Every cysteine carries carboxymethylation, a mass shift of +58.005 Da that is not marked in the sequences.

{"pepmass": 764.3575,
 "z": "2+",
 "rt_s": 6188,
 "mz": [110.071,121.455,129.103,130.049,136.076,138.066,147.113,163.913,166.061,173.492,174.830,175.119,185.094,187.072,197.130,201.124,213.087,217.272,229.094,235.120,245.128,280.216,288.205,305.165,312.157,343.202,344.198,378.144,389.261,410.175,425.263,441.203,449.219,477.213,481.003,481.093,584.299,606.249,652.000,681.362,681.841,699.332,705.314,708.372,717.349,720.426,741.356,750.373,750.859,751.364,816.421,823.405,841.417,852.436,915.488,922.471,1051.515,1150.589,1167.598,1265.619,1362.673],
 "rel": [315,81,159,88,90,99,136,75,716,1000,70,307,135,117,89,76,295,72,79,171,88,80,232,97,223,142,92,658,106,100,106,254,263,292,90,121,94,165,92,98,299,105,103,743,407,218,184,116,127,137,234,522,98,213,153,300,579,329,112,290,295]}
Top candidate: [Formyl]-HPDVEVDGFSELR, 90%
Elemental formula: C66H98N18O24; Monoisotopic mass: 1526.7001 Da; Intensity explained: 58%; Bond coverage: 9 of 12; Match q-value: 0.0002; From protein: Poly [ADP-ribose] polymerase 1 (PARP1, P09874); Position in protein: 66-78; Taxon: Homo sapiens; Residues whose order the peaks leave open: G8-E11
Identified fragments: 175.12: y(1) | 288.21: y(2) | 708.37: y(6) | 823.41: y(7) | 922.47: y(8) | 1051.52: y(9) | 1150.59: y(10) | 1265.62: y(11) | 1362.67: y(12) | 681.84: y(12)^2+ | 166.06: b(1) | 378.14: b(3) | 477.21: b(4) | 606.25: b(5) | 705.31: b(6) | 138.07: a(1) | 235.12: a(2) | 449.22: a(4) | 185.09: int. PD-CO | 213.09: int. PD | 312.16: int. PDV | 441.20: int. PDVE | 110.07: imm(H)

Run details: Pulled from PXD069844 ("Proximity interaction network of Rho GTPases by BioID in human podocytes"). Sample organism: Homo sapiens. Recorded for this sample: material: immortalized podocytes, streptavidin pulldown; treatment: BioID bait Cdc42; genotype: wild type. Enzyme: trypsin. Analysis was carried out on Orbitrap Fusion.